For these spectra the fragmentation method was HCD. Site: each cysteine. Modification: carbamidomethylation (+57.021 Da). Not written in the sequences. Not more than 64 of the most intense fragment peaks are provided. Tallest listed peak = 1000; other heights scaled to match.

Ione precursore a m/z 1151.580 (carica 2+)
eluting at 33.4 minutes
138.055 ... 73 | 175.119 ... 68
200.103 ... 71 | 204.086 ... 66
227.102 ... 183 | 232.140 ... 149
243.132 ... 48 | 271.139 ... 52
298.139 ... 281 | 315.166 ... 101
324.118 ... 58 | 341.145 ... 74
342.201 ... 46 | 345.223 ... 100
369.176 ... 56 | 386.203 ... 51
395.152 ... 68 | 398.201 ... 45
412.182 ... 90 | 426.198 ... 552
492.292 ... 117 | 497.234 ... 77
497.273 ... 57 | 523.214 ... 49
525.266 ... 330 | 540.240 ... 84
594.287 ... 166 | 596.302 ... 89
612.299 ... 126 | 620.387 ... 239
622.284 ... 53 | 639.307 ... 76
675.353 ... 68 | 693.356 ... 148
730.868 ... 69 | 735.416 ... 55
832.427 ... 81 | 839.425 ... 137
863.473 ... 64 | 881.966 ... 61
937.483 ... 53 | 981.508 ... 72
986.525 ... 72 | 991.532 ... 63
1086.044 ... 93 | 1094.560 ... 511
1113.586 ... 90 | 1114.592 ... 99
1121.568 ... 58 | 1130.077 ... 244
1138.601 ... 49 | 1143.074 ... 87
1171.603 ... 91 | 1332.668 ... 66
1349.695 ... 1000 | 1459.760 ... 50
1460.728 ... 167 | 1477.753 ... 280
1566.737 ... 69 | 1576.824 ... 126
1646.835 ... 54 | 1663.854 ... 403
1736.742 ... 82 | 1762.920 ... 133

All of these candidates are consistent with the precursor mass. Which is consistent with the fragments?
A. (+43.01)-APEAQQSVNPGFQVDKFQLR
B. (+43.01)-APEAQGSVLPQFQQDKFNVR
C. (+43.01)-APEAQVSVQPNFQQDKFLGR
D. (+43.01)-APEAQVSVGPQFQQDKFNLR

Final answer: C, (+43.01)-APEAQVSVQPNFQQDKFLGR. The matched b and y ions number 8 for A, 9 for B, 23 for C and 13 for D.

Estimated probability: 0.99
Ions assigned: 175.119 [y1], 200.103 [int. AQ], 227.102 [int. PE], 232.140 [y2], 298.139 [int. PEA], 315.166 [int. QVS], 341.145 [b3], 345.223 [y3], 386.203 [int. AQVS], 412.182 [b4], 426.198 [int. PEAQ], 492.292 [y4], 523.214 [b5-17], 525.266 [int. PEAQV], 540.240 [b5], 612.299 [int. PEAQVS], 620.387 [y5], 622.284 [b6-17], 639.307 [b6], 675.353 [y11^2+], 730.868 [y12-17^2+], 735.416 [y6], 832.427 [y14^2+], 863.473 [y7], 881.966 [y15^2+], 937.483 [y16-17^2+], 981.508 [y17^2+], 991.532 [y8], 1086.044 [y19-17^2+], 1094.560 [y19^2+], 1121.568 [y9-17], 1138.601 [y9], 1143.074 [prec-17^2+], 1332.668 [y11-17], 1349.695 [y11], 1460.728 [y12-17], 1477.753 [y12], 1576.824 [y13], 1646.835 [y14-17], 1663.854 [y14], 1762.920 [y15]